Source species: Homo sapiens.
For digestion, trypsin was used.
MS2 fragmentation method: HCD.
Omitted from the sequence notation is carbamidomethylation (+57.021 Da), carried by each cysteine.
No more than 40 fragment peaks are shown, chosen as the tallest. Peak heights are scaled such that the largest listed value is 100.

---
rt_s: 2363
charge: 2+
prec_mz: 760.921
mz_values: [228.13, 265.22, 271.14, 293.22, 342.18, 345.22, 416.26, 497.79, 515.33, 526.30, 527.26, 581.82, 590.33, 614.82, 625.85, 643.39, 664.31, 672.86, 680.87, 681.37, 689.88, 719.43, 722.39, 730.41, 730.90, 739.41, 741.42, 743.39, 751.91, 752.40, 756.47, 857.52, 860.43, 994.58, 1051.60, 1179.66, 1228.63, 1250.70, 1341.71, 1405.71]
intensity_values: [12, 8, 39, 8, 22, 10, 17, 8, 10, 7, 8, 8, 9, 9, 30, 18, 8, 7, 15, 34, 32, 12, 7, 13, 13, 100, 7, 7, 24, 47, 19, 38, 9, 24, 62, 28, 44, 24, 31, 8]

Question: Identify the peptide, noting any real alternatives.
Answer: [+43.0058]-VQAQGHTLQVAGLR, probability 90%

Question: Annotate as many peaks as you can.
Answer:
228.13  internal-QV
271.14  b2
342.18  b3
345.22  y3
416.26  y4
497.79  y9++
515.33  y5
526.30  y10++
527.26  b5
581.82  y11-NH3++
590.33  y11++
625.85  y12++
643.39  y6
664.31  b6
680.87  y13-H2O++
681.37  y13-NH3++
689.88  y13++
751.91  parent-H2O++
752.40  parent-NH3++
756.47  y7
857.52  y8
994.58  y9
1051.60  y10
1179.66  y11
1250.70  y12

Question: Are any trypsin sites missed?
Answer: Missed sites: 0.

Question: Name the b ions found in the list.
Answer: b2, b3, b5 and b6.